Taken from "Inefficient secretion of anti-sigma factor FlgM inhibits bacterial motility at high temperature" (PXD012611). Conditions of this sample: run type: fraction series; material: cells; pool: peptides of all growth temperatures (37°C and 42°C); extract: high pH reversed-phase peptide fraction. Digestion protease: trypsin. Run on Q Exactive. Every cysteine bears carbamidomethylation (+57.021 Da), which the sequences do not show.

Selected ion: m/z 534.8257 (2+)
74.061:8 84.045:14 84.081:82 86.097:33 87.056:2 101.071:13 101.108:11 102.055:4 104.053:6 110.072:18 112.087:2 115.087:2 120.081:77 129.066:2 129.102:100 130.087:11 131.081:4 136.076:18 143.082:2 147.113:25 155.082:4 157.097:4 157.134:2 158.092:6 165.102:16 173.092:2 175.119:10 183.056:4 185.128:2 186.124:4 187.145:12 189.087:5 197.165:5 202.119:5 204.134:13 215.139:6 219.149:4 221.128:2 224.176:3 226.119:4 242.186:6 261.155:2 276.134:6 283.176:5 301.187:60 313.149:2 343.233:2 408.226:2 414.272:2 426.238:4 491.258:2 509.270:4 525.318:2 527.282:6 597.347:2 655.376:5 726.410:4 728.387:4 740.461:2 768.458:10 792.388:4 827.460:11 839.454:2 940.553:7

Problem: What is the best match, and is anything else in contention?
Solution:
1. KLTSGPALPGK [99%]

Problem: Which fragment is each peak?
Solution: imm. T = 74.061 | imm. K-17 = 84.081 | imm. L/I = 86.097 | a1 = 101.108 | y1-18 = 129.102 | y1-17 = 130.087 | y1 = 147.113 | y2-18 = 186.124 | y2 = 204.134 | b2-18 = 224.176 | internal GPA = 226.119 | b2 = 242.186 | y3-18 = 283.176 | y3 = 301.187 | internal SGPA = 313.149 | b3 = 343.233 | y4 = 414.272 | b7 = 655.376 | y8 = 726.410 | a8 = 740.461 | b8 = 768.458 | y9 = 827.460 | y10 = 940.553

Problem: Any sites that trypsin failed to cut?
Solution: 1 (after K1).